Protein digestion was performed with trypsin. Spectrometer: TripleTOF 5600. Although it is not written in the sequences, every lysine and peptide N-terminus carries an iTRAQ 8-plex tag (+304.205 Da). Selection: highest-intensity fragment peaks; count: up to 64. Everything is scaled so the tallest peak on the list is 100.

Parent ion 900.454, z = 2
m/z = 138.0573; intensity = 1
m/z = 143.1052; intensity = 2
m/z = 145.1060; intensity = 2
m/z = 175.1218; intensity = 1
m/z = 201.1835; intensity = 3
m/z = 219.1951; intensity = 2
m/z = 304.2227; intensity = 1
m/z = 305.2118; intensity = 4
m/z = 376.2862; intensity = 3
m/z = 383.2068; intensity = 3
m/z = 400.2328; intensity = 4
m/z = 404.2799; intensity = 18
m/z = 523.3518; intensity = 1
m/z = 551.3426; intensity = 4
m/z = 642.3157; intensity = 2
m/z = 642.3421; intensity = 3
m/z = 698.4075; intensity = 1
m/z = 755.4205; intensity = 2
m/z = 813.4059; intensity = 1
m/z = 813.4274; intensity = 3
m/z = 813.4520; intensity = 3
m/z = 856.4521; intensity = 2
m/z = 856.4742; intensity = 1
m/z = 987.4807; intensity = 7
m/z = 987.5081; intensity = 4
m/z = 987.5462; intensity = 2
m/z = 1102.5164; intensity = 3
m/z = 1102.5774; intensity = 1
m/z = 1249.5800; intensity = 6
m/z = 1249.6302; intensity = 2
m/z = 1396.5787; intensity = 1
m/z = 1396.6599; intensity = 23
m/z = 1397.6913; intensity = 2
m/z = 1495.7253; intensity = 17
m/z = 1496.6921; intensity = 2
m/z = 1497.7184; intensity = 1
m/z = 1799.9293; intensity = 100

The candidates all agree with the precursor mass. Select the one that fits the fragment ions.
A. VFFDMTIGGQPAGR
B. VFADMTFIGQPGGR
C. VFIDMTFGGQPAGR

Select A (VFFDMTIGGQPAGR). Matched fragment ions of the b and y series: 13 for A, 5 for B and 7 for C.

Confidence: 0.99
Interpreted peaks: 175.1218 is y1, 305.2118 is tag ion, 376.2862 is a1, 383.2068 is y4-NH3, 400.2328 is y4, 404.2799 is b1, 523.3518 is a2, 551.3426 is b2, 642.3421 is y7, 698.4075 is b3, 755.4205 is y8, 813.4520 is b4, 856.4742 is y9, 987.5081 is y10, 1102.5164 is y11, 1249.5800 is y12, 1396.6599 is y13